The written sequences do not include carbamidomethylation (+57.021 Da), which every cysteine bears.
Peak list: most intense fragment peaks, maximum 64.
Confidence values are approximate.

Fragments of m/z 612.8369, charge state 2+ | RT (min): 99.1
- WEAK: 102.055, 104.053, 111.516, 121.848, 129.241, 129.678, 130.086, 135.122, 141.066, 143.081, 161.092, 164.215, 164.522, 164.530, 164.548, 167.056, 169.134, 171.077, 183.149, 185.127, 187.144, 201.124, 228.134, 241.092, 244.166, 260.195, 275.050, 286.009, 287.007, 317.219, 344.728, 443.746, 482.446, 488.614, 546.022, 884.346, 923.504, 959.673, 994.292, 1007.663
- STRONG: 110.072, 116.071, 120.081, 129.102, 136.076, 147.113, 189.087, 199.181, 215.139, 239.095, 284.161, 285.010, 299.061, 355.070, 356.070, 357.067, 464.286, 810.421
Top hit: STLLNTMFGLK
Match confidence: 99%
Close rivals: none found
Intensity explained: 32%
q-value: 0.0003
Species: Mus musculus
Stretches of unproven order: S1-T2, N5-M7
Matched peaks:
mz,ion
104.053,immonium M
120.081,immonium F
129.102,y1-18
130.086,y1-17
147.113,y1
161.092,a2
171.077,b2-18
189.087,b2
260.195,y2
284.161,b3-18
317.219,y3
464.286,y4
810.421,y7
923.504,y8

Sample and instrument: In terms of species, the sample is from Mus musculus. Recorded for this sample: fraction: SAX fraction pH 3. Proteolytic enzyme: trypsin. Dissociation method: HCD.